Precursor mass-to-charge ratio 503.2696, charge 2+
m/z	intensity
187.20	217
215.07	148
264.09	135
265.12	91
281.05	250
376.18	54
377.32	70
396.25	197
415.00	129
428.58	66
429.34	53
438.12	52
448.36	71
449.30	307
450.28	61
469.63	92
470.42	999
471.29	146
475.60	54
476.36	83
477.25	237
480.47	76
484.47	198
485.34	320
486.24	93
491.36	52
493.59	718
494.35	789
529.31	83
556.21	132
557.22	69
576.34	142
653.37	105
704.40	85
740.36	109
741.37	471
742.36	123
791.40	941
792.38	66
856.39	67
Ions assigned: {"187.20": "a2", "215.07": "b2", "376.18": "y3", "396.25": "y7^2+", "477.25": "y4", "494.35": "precursor-H2O^2+", "529.31": "b5", "576.34": "y5", "704.40": "y6", "791.40": "y7", "792.38": "y7 iso1"}
Leading candidate: TISQVTNSR
Confidence: confident
PTMs: none | Elemental formula: C40H72N14O16 | Monoisotopic mass: 1004.5251 Da | Mass error: -0.4 ppm | Explained intensity: 36% | Observed mass: 1004.525 Da

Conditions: Species of origin: Clostridioides difficile 630. The study establishes 15N metabolic labeling for relative protein quantification in Clostridioides difficile 630Δerm. Cytosolic proteomes of cells grown in complex medium (BHI) and two minimal media (CDMM, CDCM), harvested in late exponential and early stationary phase in biological triplicates, were spiked with a 15N-labelled heavy standard and compared with label-free quantification (NSAF, LFQ). Experimental condition: strain: 630Δerm; material: cells; extract: cytosolic protein fraction; medium: brain heart infusion (BHI) complex medium; time: late exponential phase; internal standard: 15N-labelled cells grown on 15N-CDCM. Proteolysis was carried out with trypsin. How were the spectra acquired? On LTQ Orbitrap Velos, using CID. Low-resolution MS/MS; allow 0.5 m/z on fragment masses.